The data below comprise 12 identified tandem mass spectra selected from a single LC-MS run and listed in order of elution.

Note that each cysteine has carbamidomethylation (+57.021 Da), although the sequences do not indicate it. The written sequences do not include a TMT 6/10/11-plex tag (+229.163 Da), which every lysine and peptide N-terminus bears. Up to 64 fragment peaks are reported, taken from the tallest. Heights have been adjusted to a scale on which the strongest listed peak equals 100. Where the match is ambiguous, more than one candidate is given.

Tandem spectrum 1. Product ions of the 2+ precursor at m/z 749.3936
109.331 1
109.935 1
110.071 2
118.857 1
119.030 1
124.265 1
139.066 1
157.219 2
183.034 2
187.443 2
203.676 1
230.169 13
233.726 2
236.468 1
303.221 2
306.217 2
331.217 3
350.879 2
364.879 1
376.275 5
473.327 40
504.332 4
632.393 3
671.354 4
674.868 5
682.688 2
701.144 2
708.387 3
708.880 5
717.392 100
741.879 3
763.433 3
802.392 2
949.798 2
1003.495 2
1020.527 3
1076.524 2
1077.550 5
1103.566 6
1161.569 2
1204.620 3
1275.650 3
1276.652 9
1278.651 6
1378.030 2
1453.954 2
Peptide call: TM[+15.9949]QEMQQK (strong, 90%)
Share of listed intensity explained: 56%
Interpreted peaks:
109.331 1 unknown
109.935 1 unknown
110.071 2 unknown
118.857 1 unknown
119.030 1 unknown
124.265 1 unknown
139.066 1 unknown
157.219 2 unknown
183.034 2 unknown
187.443 2 unknown
203.676 1 unknown
230.169 13 tag ion
233.726 2 unknown
236.468 1 unknown
303.221 2 a1
306.217 2 unknown
331.217 3 b1
350.879 2 unknown
364.879 1 unknown
376.275 5 y1
473.327 40 unknown
504.332 4 y2
632.393 3 y3
671.354 4 b4-CH4SO
674.868 5 unknown
682.688 2 unknown
701.144 2 unknown
708.387 3 unknown
708.880 5 unknown
717.392 100 precursor-CH4SO^2+
741.879 3 unknown
763.433 3 y4
802.392 2 b5-CH4SO
949.798 2 unknown
1003.495 2 y6-NH3
1020.527 3 y6
1076.524 2 unknown
1077.550 5 unknown
1103.566 6 y7-CH4SO
1161.569 2 unknown
1204.620 3 unknown
1275.650 3 unknown
1276.652 9 unknown
1278.651 6 unknown
1378.030 2 unknown
1453.954 2 unknown

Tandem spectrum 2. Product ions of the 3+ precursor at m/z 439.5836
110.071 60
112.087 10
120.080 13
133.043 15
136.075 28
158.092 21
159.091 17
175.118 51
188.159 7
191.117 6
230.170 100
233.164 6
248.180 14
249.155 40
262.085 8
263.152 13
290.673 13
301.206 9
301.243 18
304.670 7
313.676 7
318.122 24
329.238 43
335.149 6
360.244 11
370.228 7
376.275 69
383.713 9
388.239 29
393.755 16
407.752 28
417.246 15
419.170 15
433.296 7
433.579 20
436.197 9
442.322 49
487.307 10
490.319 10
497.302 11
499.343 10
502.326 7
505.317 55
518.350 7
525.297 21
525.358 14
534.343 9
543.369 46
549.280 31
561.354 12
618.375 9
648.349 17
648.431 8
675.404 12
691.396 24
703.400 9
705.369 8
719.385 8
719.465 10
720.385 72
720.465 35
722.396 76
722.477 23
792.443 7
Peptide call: GTHTWEK (very strong, 98%)
Share of listed intensity explained: 34%
Interpreted peaks:
110.071 60 immonium H
112.087 10 unknown
120.080 13 unknown
133.043 15 unknown
136.075 28 unknown
158.092 21 unknown
159.091 17 immonium W
175.118 51 unknown
188.159 7 unknown
191.117 6 unknown
230.170 100 tag ion
233.164 6 unknown
248.180 14 unknown
249.155 40 unknown
262.085 8 unknown
263.152 13 b3^2+
290.673 13 unknown
301.206 9 unknown
301.243 18 unknown
304.670 7 b4-H2O^2+
313.676 7 b4^2+
318.122 24 unknown
329.238 43 unknown
335.149 6 unknown
360.244 11 a2
370.228 7 b2-H2O
376.275 69 y1
383.713 9 unknown
388.239 29 b2
393.755 16 unknown
407.752 28 unknown
417.246 15 unknown
419.170 15 unknown
433.296 7 unknown
433.579 20 precursor-H2O^3+
436.197 9 unknown
442.322 49 unknown
487.307 10 y2-H2O
490.319 10 unknown
497.302 11 a3
499.343 10 unknown
502.326 7 unknown
505.317 55 y2
518.350 7 unknown
525.297 21 b3
525.358 14 unknown
534.343 9 unknown
543.369 46 unknown
549.280 31 unknown
561.354 12 unknown
618.375 9 unknown
648.349 17 unknown
648.431 8 unknown
675.404 12 unknown
691.396 24 y3
703.400 9 unknown
705.369 8 unknown
719.385 8 unknown
719.465 10 unknown
720.385 72 unknown
720.465 35 unknown
722.396 76 unknown
722.477 23 unknown
792.443 7 y4

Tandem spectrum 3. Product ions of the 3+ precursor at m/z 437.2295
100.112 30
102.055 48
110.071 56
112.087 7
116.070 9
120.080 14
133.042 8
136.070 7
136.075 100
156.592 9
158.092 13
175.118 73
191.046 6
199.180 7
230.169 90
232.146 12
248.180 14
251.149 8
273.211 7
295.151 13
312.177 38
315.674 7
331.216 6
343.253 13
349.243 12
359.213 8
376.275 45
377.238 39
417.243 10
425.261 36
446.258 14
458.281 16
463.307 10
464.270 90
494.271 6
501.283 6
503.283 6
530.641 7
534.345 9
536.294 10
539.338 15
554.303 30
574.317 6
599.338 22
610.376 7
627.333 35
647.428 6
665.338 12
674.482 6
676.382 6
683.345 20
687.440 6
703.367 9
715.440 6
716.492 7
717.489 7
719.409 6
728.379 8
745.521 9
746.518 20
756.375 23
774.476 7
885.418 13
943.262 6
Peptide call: FSYEELHR (very strong, 99%)
Share of listed intensity explained: 69%
Interpreted peaks:
100.112 30 unknown
102.055 48 immonium E
110.071 56 immonium H
112.087 7 immonium R-NH3
116.070 9 unknown
120.080 14 immonium F
133.042 8 unknown
136.070 7 unknown
136.075 100 immonium Y
156.592 9 y2^2+
158.092 13 y1-NH3
175.118 73 y1
191.046 6 unknown
199.180 7 unknown
230.169 90 tag ion
232.146 12 unknown
248.180 14 unknown
251.149 8 int. LH
273.211 7 unknown
295.151 13 y2-NH3
312.177 38 y2
315.674 7 unknown
331.216 6 unknown
343.253 13 unknown
349.243 12 a1
359.213 8 unknown
376.275 45 unknown
377.238 39 b1
417.243 10 unknown
425.261 36 y3
446.258 14 b2-H2O
458.281 16 unknown
463.307 10 unknown
464.270 90 b2
494.271 6 unknown
501.283 6 unknown
503.283 6 unknown
530.641 7 unknown
534.345 9 unknown
536.294 10 y4-H2O
539.338 15 unknown
554.303 30 y4
574.317 6 unknown
599.338 22 a3
610.376 7 unknown
627.333 35 b3
647.428 6 unknown
665.338 12 y5-H2O
674.482 6 unknown
676.382 6 unknown
683.345 20 y5
687.440 6 unknown
703.367 9 unknown
715.440 6 unknown
716.492 7 unknown
717.489 7 unknown
719.409 6 unknown
728.379 8 a4
745.521 9 unknown
746.518 20 unknown
756.375 23 b4
774.476 7 unknown
885.418 13 b5
943.262 6 unknown

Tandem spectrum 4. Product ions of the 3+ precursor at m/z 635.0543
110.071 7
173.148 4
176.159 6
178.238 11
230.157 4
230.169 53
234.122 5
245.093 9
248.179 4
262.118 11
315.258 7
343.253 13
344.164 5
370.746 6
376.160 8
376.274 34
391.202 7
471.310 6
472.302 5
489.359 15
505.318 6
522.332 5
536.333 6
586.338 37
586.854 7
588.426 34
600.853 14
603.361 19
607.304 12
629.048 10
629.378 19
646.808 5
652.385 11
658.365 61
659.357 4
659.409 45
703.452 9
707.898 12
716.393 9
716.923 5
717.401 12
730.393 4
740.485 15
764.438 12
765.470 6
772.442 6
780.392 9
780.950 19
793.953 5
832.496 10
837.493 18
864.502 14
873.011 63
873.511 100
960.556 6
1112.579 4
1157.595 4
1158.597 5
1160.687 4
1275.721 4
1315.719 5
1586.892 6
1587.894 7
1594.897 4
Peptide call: LQDKQEDVLK (very strong, 99%)
Share of listed intensity explained: 50%
Interpreted peaks:
110.071 7 unknown
173.148 4 unknown
176.159 6 unknown
178.238 11 unknown
230.157 4 unknown
230.169 53 tag ion
234.122 5 unknown
245.093 9 unknown
248.179 4 unknown
262.118 11 unknown
315.258 7 a1
343.253 13 b1
344.164 5 unknown
370.746 6 unknown
376.160 8 unknown
376.274 34 y1
391.202 7 unknown
471.310 6 b2
472.302 5 b4^2+
489.359 15 y2
505.318 6 unknown
522.332 5 unknown
536.333 6 b5^2+
586.338 37 b3
586.854 7 unknown
588.426 34 y3
600.853 14 b6^2+
603.361 19 unknown
607.304 12 unknown
629.048 10 precursor-H2O^3+
629.378 19 precursor-NH3^3+
646.808 5 unknown
652.385 11 unknown
658.365 61 b7^2+
659.357 4 unknown
659.409 45 y7^2+
703.452 9 y4
707.898 12 b8^2+
716.393 9 unknown
716.923 5 y8^2+
717.401 12 unknown
730.393 4 int. DKQE
740.485 15 unknown
764.438 12 b9^2+
765.470 6 unknown
772.442 6 y9-NH3^2+
780.392 9 unknown
780.950 19 y9^2+
793.953 5 unknown
832.496 10 y5
837.493 18 unknown
864.502 14 unknown
873.011 63 unknown
873.511 100 unknown
960.556 6 y6
1112.579 4 unknown
1157.595 4 unknown
1158.597 5 unknown
1160.687 4 unknown
1275.721 4 unknown
1315.719 5 b7
1586.892 6 unknown
1587.894 7 unknown
1594.897 4 unknown

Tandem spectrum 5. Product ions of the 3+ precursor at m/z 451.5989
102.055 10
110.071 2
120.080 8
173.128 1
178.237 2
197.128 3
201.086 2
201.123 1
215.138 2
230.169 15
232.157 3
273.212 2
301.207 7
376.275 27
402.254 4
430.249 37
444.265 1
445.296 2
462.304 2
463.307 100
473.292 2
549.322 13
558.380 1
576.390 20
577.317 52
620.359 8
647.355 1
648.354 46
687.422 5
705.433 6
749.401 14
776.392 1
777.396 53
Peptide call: AEFAEISK (very strong, 99%)
Share of listed intensity explained: 96%
Interpreted peaks:
102.055 10 immonium E
110.071 2 unknown
120.080 8 immonium F
173.128 1 int. IS-CO
178.237 2 unknown
197.128 3 unknown
201.086 2 int. AE
201.123 1 int. IS
215.138 2 unknown
230.169 15 tag ion
232.157 3 y2^2+
273.212 2 a1
301.207 7 b1
376.275 27 y1
402.254 4 a2
430.249 37 b2
444.265 1 unknown
445.296 2 y2-H2O
462.304 2 unknown
463.307 100 y2
473.292 2 unknown
549.322 13 a3
558.380 1 y3-H2O
576.390 20 y3
577.317 52 b3
620.359 8 a4
647.355 1 unknown
648.354 46 b4
687.422 5 y4-H2O
705.433 6 y4
749.401 14 a5
776.392 1 unknown
777.396 53 b5

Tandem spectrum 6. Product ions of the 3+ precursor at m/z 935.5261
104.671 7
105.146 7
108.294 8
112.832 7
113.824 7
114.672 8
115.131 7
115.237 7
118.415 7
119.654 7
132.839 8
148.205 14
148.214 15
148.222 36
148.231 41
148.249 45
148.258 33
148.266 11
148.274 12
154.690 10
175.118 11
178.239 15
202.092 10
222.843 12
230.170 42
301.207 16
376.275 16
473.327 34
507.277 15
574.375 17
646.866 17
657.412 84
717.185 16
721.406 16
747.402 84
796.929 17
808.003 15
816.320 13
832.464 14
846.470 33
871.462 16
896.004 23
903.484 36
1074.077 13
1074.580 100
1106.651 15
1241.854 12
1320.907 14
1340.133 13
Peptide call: KYEDREVDVVVLEDPSPK (strong, 90%)
Share of listed intensity explained: 42%
Interpreted peaks:
104.671 7 unknown
105.146 7 unknown
108.294 8 unknown
112.832 7 unknown
113.824 7 unknown
114.672 8 unknown
115.131 7 unknown
115.237 7 unknown
118.415 7 unknown
119.654 7 unknown
132.839 8 unknown
148.205 14 unknown
148.214 15 unknown
148.222 36 unknown
148.231 41 unknown
148.249 45 unknown
148.258 33 unknown
148.266 11 unknown
148.274 12 unknown
154.690 10 unknown
175.118 11 unknown
178.239 15 unknown
202.092 10 unknown
222.843 12 unknown
230.170 42 tag ion
301.207 16 unknown
376.275 16 y1
473.327 34 y2
507.277 15 unknown
574.375 17 unknown
646.866 17 unknown
657.412 84 y4
717.185 16 unknown
721.406 16 unknown
747.402 84 b8^2+
796.929 17 b9^2+
808.003 15 unknown
816.320 13 unknown
832.464 14 unknown
846.470 33 b10^2+
871.462 16 unknown
896.004 23 b11^2+
903.484 36 unknown
1074.077 13 unknown
1074.580 100 b14^2+
1106.651 15 unknown
1241.854 12 unknown
1320.907 14 unknown
1340.133 13 unknown

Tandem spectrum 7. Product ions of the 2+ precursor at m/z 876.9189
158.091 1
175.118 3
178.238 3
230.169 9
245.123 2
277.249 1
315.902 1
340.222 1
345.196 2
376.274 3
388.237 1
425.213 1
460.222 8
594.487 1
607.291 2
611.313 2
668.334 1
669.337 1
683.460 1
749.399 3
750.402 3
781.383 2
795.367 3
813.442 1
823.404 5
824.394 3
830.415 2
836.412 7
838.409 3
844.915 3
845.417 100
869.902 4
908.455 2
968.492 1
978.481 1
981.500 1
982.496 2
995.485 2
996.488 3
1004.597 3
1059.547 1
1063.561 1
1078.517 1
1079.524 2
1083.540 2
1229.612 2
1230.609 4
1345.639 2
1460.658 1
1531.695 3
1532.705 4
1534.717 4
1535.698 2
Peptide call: DDFTSLSM[+15.9949]VSYSR (strong, 90%)
Share of listed intensity explained: 20%
Interpreted peaks:
158.091 1 y1-NH3
175.118 3 y1
178.238 3 unknown
230.169 9 tag ion
245.123 2 y2-NH3
277.249 1 unknown
315.902 1 unknown
340.222 1 unknown
345.196 2 b1
376.274 3 unknown
388.237 1 unknown
425.213 1 y3
460.222 8 b2
594.487 1 unknown
607.291 2 b3
611.313 2 y5
668.334 1 unknown
669.337 1 unknown
683.460 1 unknown
749.399 3 unknown
750.402 3 unknown
781.383 2 y7-CH4SO
795.367 3 b5
813.442 1 unknown
823.404 5 unknown
824.394 3 unknown
830.415 2 unknown
836.412 7 unknown
838.409 3 unknown
844.915 3 precursor-CH4SO^2+
845.417 100 unknown
869.902 4 unknown
908.455 2 b6
968.492 1 unknown
978.481 1 unknown
981.500 1 y9-CH4SO
982.496 2 unknown
995.485 2 b7
996.488 3 unknown
1004.597 3 unknown
1059.547 1 unknown
1063.561 1 unknown
1078.517 1 b8-CH4SO
1079.524 2 unknown
1083.540 2 unknown
1229.612 2 y11-CH4SO
1230.609 4 unknown
1345.639 2 unknown
1460.658 1 unknown
1531.695 3 unknown
1532.705 4 unknown
1534.717 4 unknown
1535.698 2 unknown

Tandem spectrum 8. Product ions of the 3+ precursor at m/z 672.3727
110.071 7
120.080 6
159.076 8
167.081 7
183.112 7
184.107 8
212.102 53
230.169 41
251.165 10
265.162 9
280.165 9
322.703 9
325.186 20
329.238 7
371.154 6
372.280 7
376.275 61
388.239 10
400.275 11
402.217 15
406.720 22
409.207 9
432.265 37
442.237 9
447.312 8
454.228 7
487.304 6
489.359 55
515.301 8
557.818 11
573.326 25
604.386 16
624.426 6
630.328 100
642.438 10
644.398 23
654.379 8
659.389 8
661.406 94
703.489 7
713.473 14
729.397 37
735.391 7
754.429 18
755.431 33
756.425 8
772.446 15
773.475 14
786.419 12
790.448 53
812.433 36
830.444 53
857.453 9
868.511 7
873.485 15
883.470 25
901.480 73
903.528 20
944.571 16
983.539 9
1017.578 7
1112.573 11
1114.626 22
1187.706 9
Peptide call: GDLDVTAPNLEGDLK (very strong, 99%)
Share of listed intensity explained: 66%
Interpreted peaks:
110.071 7 unknown
120.080 6 unknown
159.076 8 unknown
167.081 7 unknown
183.112 7 unknown
184.107 8 int. PN-CO
212.102 53 int. PN
230.169 41 tag ion
251.165 10 unknown
265.162 9 unknown
280.165 9 unknown
322.703 9 unknown
325.186 20 int. PNL
329.238 7 unknown
371.154 6 unknown
372.280 7 unknown
376.275 61 y1
388.239 10 unknown
400.275 11 unknown
402.217 15 b2
406.720 22 unknown
409.207 9 unknown
432.265 37 unknown
442.237 9 unknown
447.312 8 unknown
454.228 7 int. PNLE
487.304 6 a3
489.359 55 y2
515.301 8 b3
557.818 11 y8^2+
573.326 25 unknown
604.386 16 y3
624.426 6 unknown
630.328 100 b4
642.438 10 unknown
644.398 23 unknown
654.379 8 unknown
659.389 8 unknown
661.406 94 y4
703.489 7 unknown
713.473 14 unknown
729.397 37 b5
735.391 7 unknown
754.429 18 unknown
755.431 33 unknown
756.425 8 unknown
772.446 15 y5-H2O
773.475 14 unknown
786.419 12 unknown
790.448 53 y5
812.433 36 b6-H2O
830.444 53 b6
857.453 9 unknown
868.511 7 unknown
873.485 15 a7
883.470 25 b7-H2O
901.480 73 b7
903.528 20 y6
944.571 16 unknown
983.539 9 unknown
1017.578 7 y7
1112.573 11 b9
1114.626 22 y8
1187.706 9 unknown

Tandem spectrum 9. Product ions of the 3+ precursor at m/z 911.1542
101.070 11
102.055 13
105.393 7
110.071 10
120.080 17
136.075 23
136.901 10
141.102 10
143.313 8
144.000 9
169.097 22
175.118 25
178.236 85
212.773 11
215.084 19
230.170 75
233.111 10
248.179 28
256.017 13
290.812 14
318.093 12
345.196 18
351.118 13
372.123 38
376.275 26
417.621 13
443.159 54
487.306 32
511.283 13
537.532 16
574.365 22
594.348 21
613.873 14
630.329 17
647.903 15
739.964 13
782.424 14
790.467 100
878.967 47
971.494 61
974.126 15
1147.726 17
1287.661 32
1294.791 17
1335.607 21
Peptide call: DGIDDESYEAIFKPVMSK (strong, 90%)
Share of listed intensity explained: 45%
Interpreted peaks:
101.070 11 unknown
102.055 13 immonium E
105.393 7 unknown
110.071 10 unknown
120.080 17 immonium F
136.075 23 immonium Y
136.901 10 unknown
141.102 10 unknown
143.313 8 unknown
144.000 9 unknown
169.097 22 unknown
175.118 25 unknown
178.236 85 unknown
212.773 11 unknown
215.084 19 unknown
230.170 75 tag ion
233.111 10 unknown
248.179 28 unknown
256.017 13 unknown
290.812 14 unknown
318.093 12 unknown
345.196 18 b1
351.118 13 unknown
372.123 38 unknown
376.275 26 y1
417.621 13 unknown
443.159 54 unknown
487.306 32 a3
511.283 13 unknown
537.532 16 unknown
574.365 22 y6^2+
594.348 21 y3
613.873 14 unknown
630.329 17 b4
647.903 15 y7^2+
739.964 13 y9^2+
782.424 14 unknown
790.467 100 y5
878.967 47 unknown
971.494 61 b13^2+
974.126 15 unknown
1147.726 17 y6
1287.661 32 unknown
1294.791 17 y7
1335.607 21 unknown

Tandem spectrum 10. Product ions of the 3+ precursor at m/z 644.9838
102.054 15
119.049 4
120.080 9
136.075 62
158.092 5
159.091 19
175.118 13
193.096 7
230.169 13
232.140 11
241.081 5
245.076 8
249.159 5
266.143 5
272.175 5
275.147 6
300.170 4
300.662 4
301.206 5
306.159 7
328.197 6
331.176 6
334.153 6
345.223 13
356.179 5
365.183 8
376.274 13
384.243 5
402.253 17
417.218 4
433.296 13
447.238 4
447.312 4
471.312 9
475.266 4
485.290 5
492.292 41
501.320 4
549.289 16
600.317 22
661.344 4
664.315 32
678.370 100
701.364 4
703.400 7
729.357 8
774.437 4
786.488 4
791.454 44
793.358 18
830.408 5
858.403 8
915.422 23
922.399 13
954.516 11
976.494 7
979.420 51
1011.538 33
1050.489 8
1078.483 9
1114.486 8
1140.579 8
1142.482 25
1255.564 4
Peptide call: ATM[+15.9949]DEEGYIWFLGR (very strong, 99%)
Share of listed intensity explained: 84%
Interpreted peaks:
102.054 15 immonium E
119.049 4 unknown
120.080 9 immonium F
136.075 62 immonium Y
158.092 5 y1-NH3
159.091 19 immonium W
175.118 13 y1
193.096 7 unknown
230.169 13 tag ion
232.140 11 y2
241.081 5 unknown
245.076 8 int. DE
249.159 5 unknown
266.143 5 unknown
272.175 5 int. IW-CO
275.147 6 unknown
300.170 4 int. IW
300.662 4 unknown
301.206 5 b1
306.159 7 int. WF-CO
328.197 6 y3-NH3
331.176 6 y5-NH3^2+
334.153 6 int. WF
345.223 13 y3
356.179 5 unknown
365.183 8 unknown
376.274 13 unknown
384.243 5 b2-H2O
402.253 17 b2
417.218 4 unknown
433.296 13 unknown
447.238 4 int. IWF
447.312 4 unknown
471.312 9 unknown
475.266 4 y4-NH3
485.290 5 b3-CH4SO
492.292 41 y4
501.320 4 unknown
549.289 16 b3
600.317 22 b4-CH4SO
661.344 4 y5-NH3
664.315 32 b4
678.370 100 y5
701.364 4 unknown
703.400 7 unknown
729.357 8 b5-CH4SO
774.437 4 unknown
786.488 4 unknown
791.454 44 y6
793.358 18 b5
830.408 5 unknown
858.403 8 b6-CH4SO
915.422 23 b7-CH4SO
922.399 13 b6
954.516 11 y7
976.494 7 unknown
979.420 51 b7
1011.538 33 y8
1050.489 8 unknown
1078.483 9 b8-CH4SO
1114.486 8 a8
1140.579 8 y9
1142.482 25 b8
1255.564 4 b9

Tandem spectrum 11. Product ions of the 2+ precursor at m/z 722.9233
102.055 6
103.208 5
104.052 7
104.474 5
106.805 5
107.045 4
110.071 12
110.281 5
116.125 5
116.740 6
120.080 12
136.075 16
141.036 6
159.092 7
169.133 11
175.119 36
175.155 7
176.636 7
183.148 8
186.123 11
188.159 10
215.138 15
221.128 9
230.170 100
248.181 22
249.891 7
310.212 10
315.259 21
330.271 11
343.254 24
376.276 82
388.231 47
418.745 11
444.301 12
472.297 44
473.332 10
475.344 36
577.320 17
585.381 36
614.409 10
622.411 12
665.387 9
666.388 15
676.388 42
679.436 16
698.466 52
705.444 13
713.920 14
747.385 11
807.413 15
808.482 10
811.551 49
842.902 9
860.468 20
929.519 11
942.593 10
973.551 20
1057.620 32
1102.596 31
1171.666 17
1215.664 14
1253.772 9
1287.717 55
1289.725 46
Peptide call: LELLLMDNVR (very strong, 99%)
Share of listed intensity explained: 47%
Interpreted peaks:
102.055 6 immonium E
103.208 5 unknown
104.052 7 immonium M
104.474 5 unknown
106.805 5 unknown
107.045 4 unknown
110.071 12 unknown
110.281 5 unknown
116.125 5 unknown
116.740 6 unknown
120.080 12 unknown
136.075 16 unknown
141.036 6 unknown
159.092 7 unknown
169.133 11 unknown
175.119 36 y1
175.155 7 unknown
176.636 7 unknown
183.148 8 unknown
186.123 11 unknown
188.159 10 unknown
215.138 15 unknown
221.128 9 unknown
230.170 100 tag ion
248.181 22 unknown
249.891 7 unknown
310.212 10 unknown
315.259 21 a1
330.271 11 unknown
343.254 24 b1
376.276 82 unknown
388.231 47 y3
418.745 11 unknown
444.301 12 a2
472.297 44 b2
473.332 10 unknown
475.344 36 unknown
577.320 17 unknown
585.381 36 b3
614.409 10 unknown
622.411 12 unknown
665.387 9 unknown
666.388 15 unknown
676.388 42 unknown
679.436 16 unknown
698.466 52 b4
705.444 13 unknown
713.920 14 precursor-H2O^2+
747.385 11 y6
807.413 15 unknown
808.482 10 unknown
811.551 49 b5
842.902 9 unknown
860.468 20 y7
929.519 11 unknown
942.593 10 b6
973.551 20 y8
1057.620 32 b7
1102.596 31 y9
1171.666 17 b8
1215.664 14 unknown
1253.772 9 unknown
1287.717 55 unknown
1289.725 46 unknown

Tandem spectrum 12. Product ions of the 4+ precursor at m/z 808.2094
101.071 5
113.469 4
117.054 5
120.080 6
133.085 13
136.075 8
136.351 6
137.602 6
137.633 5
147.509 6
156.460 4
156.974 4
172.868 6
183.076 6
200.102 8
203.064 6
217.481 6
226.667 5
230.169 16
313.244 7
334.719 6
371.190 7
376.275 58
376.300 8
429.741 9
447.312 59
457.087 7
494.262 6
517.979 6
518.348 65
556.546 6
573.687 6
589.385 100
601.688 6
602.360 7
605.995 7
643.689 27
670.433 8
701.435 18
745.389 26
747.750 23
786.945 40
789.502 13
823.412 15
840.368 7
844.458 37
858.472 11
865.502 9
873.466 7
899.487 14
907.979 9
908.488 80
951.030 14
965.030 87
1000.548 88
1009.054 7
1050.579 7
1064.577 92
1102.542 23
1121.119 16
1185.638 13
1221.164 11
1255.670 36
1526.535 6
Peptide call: SLEADLEDLKDQIAQLEASLAAAK (very strong, 99%)
Share of listed intensity explained: 73%
Interpreted peaks:
101.071 5 immonium Q
113.469 4 unknown
117.054 5 unknown
120.080 6 unknown
133.085 13 unknown
136.075 8 unknown
136.351 6 unknown
137.602 6 unknown
137.633 5 unknown
147.509 6 unknown
156.460 4 unknown
156.974 4 unknown
172.868 6 unknown
183.076 6 unknown
200.102 8 int. AQ
203.064 6 unknown
217.481 6 unknown
226.667 5 unknown
230.169 16 tag ion
313.244 7 unknown
334.719 6 unknown
371.190 7 int. QLE
376.275 58 y1
376.300 8 unknown
429.741 9 unknown
447.312 59 y2
457.087 7 unknown
494.262 6 unknown
517.979 6 unknown
518.348 65 y3
556.546 6 unknown
573.687 6 unknown
589.385 100 y4
601.688 6 unknown
602.360 7 unknown
605.995 7 unknown
643.689 27 unknown
670.433 8 unknown
701.435 18 unknown
745.389 26 b5
747.750 23 unknown
786.945 40 b10^2+
789.502 13 y6
823.412 15 unknown
840.368 7 unknown
844.458 37 b11^2+
858.472 11 b6
865.502 9 unknown
873.466 7 unknown
899.487 14 b12-H2O^2+
907.979 9 unknown
908.488 80 b12^2+
951.030 14 unknown
965.030 87 b13^2+
1000.548 88 b14^2+
1009.054 7 unknown
1050.579 7 unknown
1064.577 92 b15^2+
1102.542 23 b8
1121.119 16 b16^2+
1185.638 13 b17^2+
1221.164 11 b18^2+
1255.670 36 b19-H2O^2+
1526.535 6 unknown

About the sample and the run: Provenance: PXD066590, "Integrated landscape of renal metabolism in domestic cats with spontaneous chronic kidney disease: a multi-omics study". The biological source of the sample is Felis catus. Conditions of this sample: material: kidney cortex. Protein digestion was performed with trypsin. For these measurements the instrument was Orbitrap Fusion Lumos.